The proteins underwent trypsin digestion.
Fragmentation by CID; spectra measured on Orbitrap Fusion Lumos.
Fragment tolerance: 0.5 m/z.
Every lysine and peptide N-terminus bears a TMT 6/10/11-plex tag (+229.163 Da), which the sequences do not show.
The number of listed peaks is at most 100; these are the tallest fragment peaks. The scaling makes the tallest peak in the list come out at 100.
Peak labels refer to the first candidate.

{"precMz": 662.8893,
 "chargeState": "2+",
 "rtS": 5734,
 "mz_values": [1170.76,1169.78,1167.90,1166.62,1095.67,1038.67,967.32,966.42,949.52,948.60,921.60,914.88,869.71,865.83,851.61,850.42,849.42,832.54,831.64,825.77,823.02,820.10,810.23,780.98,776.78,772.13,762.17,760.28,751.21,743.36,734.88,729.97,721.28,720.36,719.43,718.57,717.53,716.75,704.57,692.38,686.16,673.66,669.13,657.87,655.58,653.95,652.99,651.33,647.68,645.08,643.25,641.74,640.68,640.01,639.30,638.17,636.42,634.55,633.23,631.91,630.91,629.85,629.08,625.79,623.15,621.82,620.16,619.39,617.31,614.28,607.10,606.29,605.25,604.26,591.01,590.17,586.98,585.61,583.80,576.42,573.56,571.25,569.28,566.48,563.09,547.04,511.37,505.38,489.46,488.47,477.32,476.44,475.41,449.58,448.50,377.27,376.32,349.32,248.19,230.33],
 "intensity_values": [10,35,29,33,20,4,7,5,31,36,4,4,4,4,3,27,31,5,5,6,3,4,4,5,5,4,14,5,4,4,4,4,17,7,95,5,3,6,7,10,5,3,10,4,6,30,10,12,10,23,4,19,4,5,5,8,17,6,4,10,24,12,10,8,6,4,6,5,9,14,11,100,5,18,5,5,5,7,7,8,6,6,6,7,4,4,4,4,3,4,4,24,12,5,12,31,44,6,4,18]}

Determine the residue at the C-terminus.
K, that is, lysine.

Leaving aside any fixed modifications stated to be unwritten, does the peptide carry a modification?
No reportable modification.

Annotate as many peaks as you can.
y1 (376.32) | y2 (475.41) | y3 (606.29) | y5 (849.42) | y6 (948.60) | b2 (476.44) | b3 (604.26) | b4 (719.43) | a1 (349.32) | a3 (576.42) | parent-H2O^2+ (653.95) | b2 isotope (477.32) | b3 isotope (605.25) | y3 isotope (607.10) | b4 isotope (720.36)

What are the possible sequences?
FVQDMVK
Confidence: firm, 99%

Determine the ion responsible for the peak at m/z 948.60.
Ion: y6. m/z: 948.60. Corresponds to the last 6 residues (VQDMVK), charge 1+.